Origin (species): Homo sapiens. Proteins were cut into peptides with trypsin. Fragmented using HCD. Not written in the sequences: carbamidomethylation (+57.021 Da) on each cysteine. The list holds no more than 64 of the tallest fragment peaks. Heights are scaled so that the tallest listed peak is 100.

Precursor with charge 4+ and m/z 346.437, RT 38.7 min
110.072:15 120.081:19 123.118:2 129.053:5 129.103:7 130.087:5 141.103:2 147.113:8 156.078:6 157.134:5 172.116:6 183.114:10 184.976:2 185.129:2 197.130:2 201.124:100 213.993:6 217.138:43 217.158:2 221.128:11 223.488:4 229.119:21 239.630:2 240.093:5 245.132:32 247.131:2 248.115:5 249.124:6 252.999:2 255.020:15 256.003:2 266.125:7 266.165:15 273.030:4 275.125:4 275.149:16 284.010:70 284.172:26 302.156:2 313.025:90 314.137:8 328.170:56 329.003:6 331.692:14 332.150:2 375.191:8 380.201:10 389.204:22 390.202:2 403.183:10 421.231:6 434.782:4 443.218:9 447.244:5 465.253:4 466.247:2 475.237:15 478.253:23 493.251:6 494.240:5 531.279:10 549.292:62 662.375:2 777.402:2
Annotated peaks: 147.113 y1 +K, 284.172 y2 +H, 421.231 y3 +H, 478.253 y4 +G, 239.630 y4^2, 549.292 y5 +A, 275.149 y5^2, 662.375 y6 +L, 331.692 y6^2, 777.402 y7 +D, 389.204 y7^2, 245.132 b2 +MI, 493.251 b4 +TF, 129.103 y1-18, 130.087 y1-17, 328.170 b3-18, 475.237 b4-18, 217.138 a2, 465.253 a4, 157.134 int(LA-28), 185.129 int(LA), 201.124 int(ID-28), 221.128 int(TF-28), 229.119 int(ID), 247.131 int(HH-28), 249.124 int(TF), 266.125 int(AGH), 275.125 int(HH), 403.183 int(AGHH), 110.072 imm. H, 120.081 imm. F
Putative IDs:
* MITFIDLAGHHK (prob. 99%)
Formula: C63H99N17O16S | Calculated monoisotopic mass: 1381.7176 Da | From protein: GTP-binding protein 2 (GTPBP2, Q9BX10) | Location: 255-266 | Species: Homo sapiens | Measured neutral mass: 1381.719 Da | Order not fixed by the main ion series: M1-I2, T3-F4